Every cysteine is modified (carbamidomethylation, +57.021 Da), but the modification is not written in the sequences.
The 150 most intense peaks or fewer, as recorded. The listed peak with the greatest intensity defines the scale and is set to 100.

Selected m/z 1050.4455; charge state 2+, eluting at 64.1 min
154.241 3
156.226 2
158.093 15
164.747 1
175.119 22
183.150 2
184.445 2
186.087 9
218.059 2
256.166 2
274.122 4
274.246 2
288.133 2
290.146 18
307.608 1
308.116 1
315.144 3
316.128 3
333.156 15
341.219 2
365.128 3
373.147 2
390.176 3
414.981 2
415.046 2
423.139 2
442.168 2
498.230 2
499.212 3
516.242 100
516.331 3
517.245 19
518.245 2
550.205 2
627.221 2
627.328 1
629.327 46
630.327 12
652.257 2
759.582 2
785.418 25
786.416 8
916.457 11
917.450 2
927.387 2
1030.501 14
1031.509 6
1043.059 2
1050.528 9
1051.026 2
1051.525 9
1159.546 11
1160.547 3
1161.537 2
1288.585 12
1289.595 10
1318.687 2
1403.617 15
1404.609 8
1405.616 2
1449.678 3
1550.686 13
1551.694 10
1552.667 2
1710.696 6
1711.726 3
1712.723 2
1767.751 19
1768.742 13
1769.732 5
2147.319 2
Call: NAFGCFDEENMGVLPEDR, confident, 99%
Modified residues: only the fixed ones | Molecular formula: C88H130N24O32S2 | Backbone bonds with an ion: 14 of 17 | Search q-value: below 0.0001 | From protein: Myosin regulatory light chain sqh (sqh, P40423) | Position in protein: 107-124 | Taxon: Drosophila melanogaster | Precursor neutral mass: 2098.876 Da
Annotated peaks: 516.242 y4, 629.327 y5, 785.418 y7, 175.119 y1, 1767.751 y15, 517.245 y4 isotope, 290.146 y2, 1403.617 y12, 333.156 b3, 158.093 a2, 1030.501 y9, 1768.742 y15 isotope, 1550.686 y13, 1288.585 y11, 630.327 y5 isotope, 1159.546 y10, 916.457 y8, 1551.694 y13 isotope, 1289.595 y11 isotope, 186.087 b2, 1404.609 y12 isotope, 786.416 y7 isotope, 1710.696 y14, 1031.509 y9 isotope, 1769.732 y15 2nd isotope, 1160.547 y10 isotope, 316.128 b3-NH3, 365.128 FGC internal, 499.212 y4-NH3, 390.176 b4, 315.144 b3-H2O, 1405.616 y12 2nd isotope, 518.245 y4 2nd isotope, 218.059 GC internal, 550.205 b5, 498.230 y4-H2O, 373.147 b4-NH3

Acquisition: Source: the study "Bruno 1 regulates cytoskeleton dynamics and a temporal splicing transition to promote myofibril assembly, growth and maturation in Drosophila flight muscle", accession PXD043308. Material from Drosophila melanogaster was analysed. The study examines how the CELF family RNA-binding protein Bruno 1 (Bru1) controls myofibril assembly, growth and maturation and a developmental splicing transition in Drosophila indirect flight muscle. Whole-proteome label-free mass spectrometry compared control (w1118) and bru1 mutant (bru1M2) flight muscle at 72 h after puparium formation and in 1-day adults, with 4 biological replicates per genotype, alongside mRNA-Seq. enzyme=trypsin. The instrument in this experiment was Q Exactive HF; ions were fragmented by HCD.